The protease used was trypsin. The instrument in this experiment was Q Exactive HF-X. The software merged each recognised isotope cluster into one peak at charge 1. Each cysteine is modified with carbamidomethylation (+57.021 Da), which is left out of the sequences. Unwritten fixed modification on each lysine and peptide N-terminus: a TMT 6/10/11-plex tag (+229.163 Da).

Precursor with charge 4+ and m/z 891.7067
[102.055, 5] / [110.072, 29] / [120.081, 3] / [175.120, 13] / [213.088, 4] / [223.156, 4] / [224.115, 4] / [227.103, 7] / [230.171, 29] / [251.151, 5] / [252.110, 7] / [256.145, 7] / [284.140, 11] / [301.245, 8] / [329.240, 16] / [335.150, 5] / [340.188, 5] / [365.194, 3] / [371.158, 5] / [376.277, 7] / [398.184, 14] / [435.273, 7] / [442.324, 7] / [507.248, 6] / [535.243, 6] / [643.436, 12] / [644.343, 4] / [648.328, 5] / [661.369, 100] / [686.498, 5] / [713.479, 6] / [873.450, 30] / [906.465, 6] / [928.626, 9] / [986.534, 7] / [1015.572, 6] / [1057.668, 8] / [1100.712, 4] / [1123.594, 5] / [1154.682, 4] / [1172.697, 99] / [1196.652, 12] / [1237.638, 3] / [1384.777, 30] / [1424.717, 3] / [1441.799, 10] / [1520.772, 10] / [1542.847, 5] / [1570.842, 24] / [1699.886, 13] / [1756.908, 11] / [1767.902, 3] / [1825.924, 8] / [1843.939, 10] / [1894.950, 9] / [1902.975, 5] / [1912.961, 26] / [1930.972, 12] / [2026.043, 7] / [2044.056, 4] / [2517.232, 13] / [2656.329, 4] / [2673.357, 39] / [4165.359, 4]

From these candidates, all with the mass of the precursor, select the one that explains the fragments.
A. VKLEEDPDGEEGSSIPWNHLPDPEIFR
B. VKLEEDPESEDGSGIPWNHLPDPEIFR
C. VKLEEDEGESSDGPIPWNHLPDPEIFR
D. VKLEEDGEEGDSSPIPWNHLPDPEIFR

Answer: A, VKLEEDPDGEEGSSIPWNHLPDPEIFR. Compare the matched b and y ions: 21 for A, 15 for B, 16 for C and 15 for D.

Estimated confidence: very strong, 99%
Peak labels: [(175.120, "y1+"), (435.273, "y3+"), (661.369, "y5+"), (873.450, "y7+"), (986.534, "y8+"), (1123.594, "y9+"), (1237.638, "y10+"), (1520.772, "y12+"), (329.240, "b1+"), (686.498, "b2+"), (928.626, "b4+"), (1057.668, "b5+"), (1172.697, "b6+"), (1384.777, "b8+"), (1441.799, "b9+"), (1570.842, "b10+"), (1699.886, "b11+"), (1756.908, "b12+"), (1843.939, "b13+"), (1930.972, "b14+"), (2044.056, "b15+"), (644.343, "y5-NH3+"), (1154.682, "b6-H2O+"), (1825.924, "b13-H2O+"), (1912.961, "b14-H2O+"), (2026.043, "b15-H2O+"), (2673.357, "b20-H2O+"), (301.245, "a1+"), (1542.847, "a10+"), (1902.975, "a14+"), (213.088, "int. DP"), (223.156, "int. HL-CO"), (224.115, "int. NH-CO"), (227.103, "int. PE"), (251.151, "int. HL"), (252.110, "int. NH"), (256.145, "int. PW-CO"), (284.140, "int. PW"), (340.188, "int. PEI"), (365.194, "int. NHL"), (398.184, "int. PWN"), (535.243, "int. PWNH"), (648.328, "int. PWNHL"), (102.055, "immonium E"), (110.072, "immonium H"), (120.081, "immonium F"), (230.171, "intact tag")]